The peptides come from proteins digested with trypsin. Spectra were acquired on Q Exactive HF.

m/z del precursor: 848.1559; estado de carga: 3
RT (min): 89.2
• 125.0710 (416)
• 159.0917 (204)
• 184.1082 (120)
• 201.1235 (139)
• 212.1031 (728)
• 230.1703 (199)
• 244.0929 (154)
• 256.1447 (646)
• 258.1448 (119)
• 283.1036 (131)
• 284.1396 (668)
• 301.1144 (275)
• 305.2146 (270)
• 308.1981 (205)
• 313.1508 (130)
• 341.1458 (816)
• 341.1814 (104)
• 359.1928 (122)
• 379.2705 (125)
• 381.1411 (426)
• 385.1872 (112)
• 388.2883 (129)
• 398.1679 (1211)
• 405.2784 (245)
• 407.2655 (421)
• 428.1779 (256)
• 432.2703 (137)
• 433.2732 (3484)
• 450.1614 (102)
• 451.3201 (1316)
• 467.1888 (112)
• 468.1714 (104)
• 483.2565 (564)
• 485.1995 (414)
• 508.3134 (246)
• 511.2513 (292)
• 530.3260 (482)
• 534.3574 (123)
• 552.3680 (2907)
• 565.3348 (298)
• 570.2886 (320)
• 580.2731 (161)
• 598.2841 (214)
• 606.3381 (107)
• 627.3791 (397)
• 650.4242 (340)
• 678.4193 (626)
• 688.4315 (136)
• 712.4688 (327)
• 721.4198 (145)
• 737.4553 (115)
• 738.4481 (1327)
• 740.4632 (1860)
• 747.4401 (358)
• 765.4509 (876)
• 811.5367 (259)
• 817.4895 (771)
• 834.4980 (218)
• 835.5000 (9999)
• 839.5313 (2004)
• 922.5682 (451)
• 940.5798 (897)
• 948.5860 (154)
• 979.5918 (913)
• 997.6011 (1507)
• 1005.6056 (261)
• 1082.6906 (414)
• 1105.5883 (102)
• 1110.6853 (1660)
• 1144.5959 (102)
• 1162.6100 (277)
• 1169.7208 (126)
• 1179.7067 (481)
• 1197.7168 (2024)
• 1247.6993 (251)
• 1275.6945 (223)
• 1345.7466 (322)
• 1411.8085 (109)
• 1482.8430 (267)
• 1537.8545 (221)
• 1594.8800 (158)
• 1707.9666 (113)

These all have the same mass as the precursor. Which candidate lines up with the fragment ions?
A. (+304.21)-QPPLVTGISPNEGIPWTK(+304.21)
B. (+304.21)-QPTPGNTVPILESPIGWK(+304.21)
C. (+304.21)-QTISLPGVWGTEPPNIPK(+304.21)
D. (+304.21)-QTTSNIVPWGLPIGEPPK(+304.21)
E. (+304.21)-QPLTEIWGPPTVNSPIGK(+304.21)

(+304.21)-QPPLVTGISPNEGIPWTK(+304.21) (A). The number of matched b and y ions is 19 for A, 3 for B, 2 for C, 2 for D and 4 for E.

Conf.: very high
Ion assignments: 835.5000 is y4, 433.2732 is b1, 552.3680 is y2, 1197.7168 is b9, 839.5313 is b5, 740.4632 is b4, 1110.6853 is b8, 997.6011 is b7, 738.4481 is y3, 451.3201 is y1, 398.1679 is int PNEG, 979.5918 is b7-H2O, 940.5798 is b6, 341.1458 is int PNE, 817.4895 is y4-H2O, 212.1031 is int PN, 284.1396 is int PW, 256.1447 is int PW-CO, 530.3260 is b2, 1179.7067 is b9-H2O, 922.5682 is b6-H2O, 407.2655 is int PPLV, 1082.6906 is a8, 627.3791 is b3, 712.4688 is a4, 1345.7466 is y9, 565.3348 is int PPLVTG, 511.2513 is int PNEGI, 301.1144 is int NEG, 305.2146 is intact tag, 1005.6056 is y6, 811.5367 is a5, 428.1779 is int SPNE, 508.3134 is int PPLVT, 405.2784 is a1, 1537.8545 is b12, 308.1981 is int PPL, 159.0917 is immonium W, 1594.8800 is b13, 244.0929 is int NE, 948.5860 is y5, 721.4198 is y3-NH3, 201.1235 is int VT, 283.1036 is int NEG-H2O, 1169.7208 is a9, 534.3574 is y2-H2O, 359.1928 is int TGIS, 184.1082 is int PN-CO, 258.1448 is int VTG, 1707.9666 is b14, 385.1872 is int PWT